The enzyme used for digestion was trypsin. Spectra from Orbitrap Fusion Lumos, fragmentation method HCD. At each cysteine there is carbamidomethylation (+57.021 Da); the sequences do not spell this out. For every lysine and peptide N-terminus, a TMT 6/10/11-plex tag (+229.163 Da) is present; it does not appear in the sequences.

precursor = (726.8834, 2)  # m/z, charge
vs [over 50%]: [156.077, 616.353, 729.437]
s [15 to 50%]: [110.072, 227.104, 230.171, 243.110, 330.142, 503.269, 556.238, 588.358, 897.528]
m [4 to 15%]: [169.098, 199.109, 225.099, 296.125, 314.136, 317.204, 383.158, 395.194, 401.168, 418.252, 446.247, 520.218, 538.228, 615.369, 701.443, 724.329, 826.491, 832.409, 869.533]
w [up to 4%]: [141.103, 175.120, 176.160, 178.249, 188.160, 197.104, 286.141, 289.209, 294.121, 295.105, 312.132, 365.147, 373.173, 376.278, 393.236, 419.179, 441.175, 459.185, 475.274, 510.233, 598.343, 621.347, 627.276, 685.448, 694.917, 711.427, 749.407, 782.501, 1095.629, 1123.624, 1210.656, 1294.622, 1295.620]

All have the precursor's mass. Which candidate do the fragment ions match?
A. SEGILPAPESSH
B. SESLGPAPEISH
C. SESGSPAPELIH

Answer A: SEGILPAPESSH. How many b and y ions match? 16 for A, 5 for B and 3 for C.

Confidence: near certain
Identified fragments: 110.072: Imm-H; 141.103: int. PA-CO; 156.077: y1; 169.098: int. PA; 199.109: int. PE-CO; 225.099: y2-H2O; 227.104: int. PE; 230.171: whole tag; 243.110: y2; 289.209: a1; 296.125: int. PES-H2O; 312.132: y3-H2O; 314.136: int. PES; 317.204: b1; 330.142: y3; 395.194: int. PAPE; 401.168: int. PESS; 418.252: a2; 441.175: y4-H2O; 446.247: b2; 459.185: y4; 475.274: a3; 503.269: b3; 538.228: y5-H2O; 556.238: y5; 588.358: a4; 598.343: b4-H2O; 616.353: b4; 627.276: y6; 701.443: a5; 711.427: b5-H2O; 724.329: y7; 729.437: b5; 826.491: b6; 869.533: a7; 897.528: b7; 1095.629: a9; 1123.624: b9; 1210.656: b10